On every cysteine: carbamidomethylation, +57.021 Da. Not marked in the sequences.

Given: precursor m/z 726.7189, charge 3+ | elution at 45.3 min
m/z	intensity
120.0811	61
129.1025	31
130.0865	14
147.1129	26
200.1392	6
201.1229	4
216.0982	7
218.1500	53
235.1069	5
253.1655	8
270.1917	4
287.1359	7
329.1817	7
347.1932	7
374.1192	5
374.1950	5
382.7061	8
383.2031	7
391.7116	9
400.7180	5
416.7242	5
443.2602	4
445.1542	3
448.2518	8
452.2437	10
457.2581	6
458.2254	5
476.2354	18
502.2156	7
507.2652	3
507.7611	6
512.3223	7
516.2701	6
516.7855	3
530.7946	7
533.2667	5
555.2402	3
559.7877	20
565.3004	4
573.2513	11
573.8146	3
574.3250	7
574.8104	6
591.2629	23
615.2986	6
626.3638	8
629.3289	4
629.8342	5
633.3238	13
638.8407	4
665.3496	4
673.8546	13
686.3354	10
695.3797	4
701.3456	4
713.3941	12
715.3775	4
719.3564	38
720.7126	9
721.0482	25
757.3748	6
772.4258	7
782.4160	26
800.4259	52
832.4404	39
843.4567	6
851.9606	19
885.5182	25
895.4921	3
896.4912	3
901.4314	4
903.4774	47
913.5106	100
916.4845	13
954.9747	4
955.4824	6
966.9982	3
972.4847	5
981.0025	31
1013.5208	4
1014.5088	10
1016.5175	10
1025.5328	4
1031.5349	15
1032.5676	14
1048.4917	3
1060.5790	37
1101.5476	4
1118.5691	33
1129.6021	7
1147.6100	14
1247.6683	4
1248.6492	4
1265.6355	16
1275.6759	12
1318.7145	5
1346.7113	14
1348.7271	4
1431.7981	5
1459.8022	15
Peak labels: 147.1129 y1 +K; 218.1500 y2 +A; 347.1932 y3 +E; 476.2354 y4 +E; 591.2629 y5 +D; 719.3564 y6 +K; 832.4404 y7 +L; 416.7242 y7++; 903.4774 y8 +A; 452.2437 y8++; 1031.5349 y9 +Q; 516.2701 y9++; 1118.5691 y10 +S; 559.7877 y10++; 1265.6355 y11 +F; 633.3238 y11++; 954.9747 y17++; 270.1917 b2 +LR; 512.3223 b4 +LE; 626.3638 b5 +N; 713.3941 b6 +S; 800.4259 b7 +S; 400.7180 b7++; 913.5106 b8 +L; 457.2581 b8++; 1060.5790 b9 +F; 530.7946 b9++; 1147.6100 b10 +S; 1275.6759 b11 +Q; 1346.7113 b12 +A; 673.8546 b12++; 1459.8022 b13 +L; 851.9606 b15++ +KD; 916.4845 b16++ +E; 981.0025 b17++ +E; 1016.5175 b18++ +A; 129.1025 y1-H2O; 130.0865 y1-NH3; 200.1392 y2-H2O; 201.1229 y2-NH3; 329.1817 y3-H2O; 458.2254 y4-H2O; 573.2513 y5-H2O; 701.3456 y6-H2O; 1013.5208 y9-H2O; 1014.5088 y9-NH3; 507.2652 y9-H2O++; 507.7611 y9-NH3++; 1101.5476 y10-NH3; 253.1655 b2-NH3; 695.3797 b6-H2O; 782.4160 b7-H2O; 391.7116 b7-H2O++; 895.4921 b8-H2O; 896.4912 b8-NH3; 448.2518 b8-H2O++; 1129.6021 b10-H2O; 565.3004 b10-H2O++; 629.3289 b11-H2O++; 665.3496 b12-NH3++; 972.4847 b17-NH3++; 885.5182 a8; 1247.6683 a11; 1318.7145 a12; 1431.7981 a13; 720.7126 parent-H2O+++; 721.0482 parent-NH3+++; 216.0982 internal SQ; 235.1069 internal FS; 287.1359 internal SQA; 374.1192 internal DEE; 445.1542 internal DEEA; 502.2156 internal KDEE; 120.0811 imm. F; 629.8342 b11-H2O++ iso1; 955.4824 y17++ iso1
Peptide matches:
1. LRLENSSLFSQALKDEEAK (99%)
Modifications: none
Calculated mass: 2177.1328 Da
Precursor mass error: +0.9 ppm
Order not fixed by the main ion series: L1-R2, L3-E4

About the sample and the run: The sample was taken from Homo sapiens. For digestion, trypsin was used. The spectra were recorded with HCD fragmentation.